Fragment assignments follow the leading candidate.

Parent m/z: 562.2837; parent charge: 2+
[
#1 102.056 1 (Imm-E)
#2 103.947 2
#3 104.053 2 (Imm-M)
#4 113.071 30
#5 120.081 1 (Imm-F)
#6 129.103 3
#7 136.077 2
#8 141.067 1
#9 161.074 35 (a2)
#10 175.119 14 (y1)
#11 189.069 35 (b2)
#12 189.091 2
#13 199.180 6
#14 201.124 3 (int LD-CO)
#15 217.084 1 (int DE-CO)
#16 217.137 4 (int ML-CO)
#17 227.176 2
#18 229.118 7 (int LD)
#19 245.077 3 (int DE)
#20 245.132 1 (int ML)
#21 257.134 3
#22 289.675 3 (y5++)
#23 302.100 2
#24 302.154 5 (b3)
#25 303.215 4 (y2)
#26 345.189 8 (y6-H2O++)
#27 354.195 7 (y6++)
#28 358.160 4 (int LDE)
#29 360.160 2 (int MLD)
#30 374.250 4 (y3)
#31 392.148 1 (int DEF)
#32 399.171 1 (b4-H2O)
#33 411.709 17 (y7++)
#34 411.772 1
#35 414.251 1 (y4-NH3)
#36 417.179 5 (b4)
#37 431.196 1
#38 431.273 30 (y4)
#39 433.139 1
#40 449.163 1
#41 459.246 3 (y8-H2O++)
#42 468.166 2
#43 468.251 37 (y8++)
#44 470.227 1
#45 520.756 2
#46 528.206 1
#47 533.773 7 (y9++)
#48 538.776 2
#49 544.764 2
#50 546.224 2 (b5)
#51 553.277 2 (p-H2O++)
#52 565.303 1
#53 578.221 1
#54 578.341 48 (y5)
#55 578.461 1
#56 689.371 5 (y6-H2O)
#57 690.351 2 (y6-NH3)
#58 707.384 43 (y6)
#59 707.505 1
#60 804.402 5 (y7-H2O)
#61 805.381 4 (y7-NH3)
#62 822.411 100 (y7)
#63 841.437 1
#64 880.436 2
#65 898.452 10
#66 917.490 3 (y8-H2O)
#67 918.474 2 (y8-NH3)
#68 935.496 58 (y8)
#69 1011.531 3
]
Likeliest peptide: GMLDEFGAKR
Estimated probability: 0.99
Mods: none | Intensity explained: 86% | Bonds covered: 9 of 9 | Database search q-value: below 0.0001 | Protein: Pyruvate dehydrogenase (Acetyl-transferring) (Celly_1956, F0RD77) | Precursor neutral mass: 1122.553 Da | Order not fixed by the main ion series: none

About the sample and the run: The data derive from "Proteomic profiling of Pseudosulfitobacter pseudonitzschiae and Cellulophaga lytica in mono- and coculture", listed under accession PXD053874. The study covers Cellulophaga lytica and Pseudosulfitobacter pseudonitzschiae. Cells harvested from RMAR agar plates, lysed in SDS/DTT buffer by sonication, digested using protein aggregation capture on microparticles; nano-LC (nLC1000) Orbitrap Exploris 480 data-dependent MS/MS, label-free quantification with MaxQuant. Sample details: material: cells from agar colonies; medium: RMAR agar (1.2% agar). The peptides come from proteins digested with trypsin. These are HCD spectra acquired on Orbitrap Exploris 480.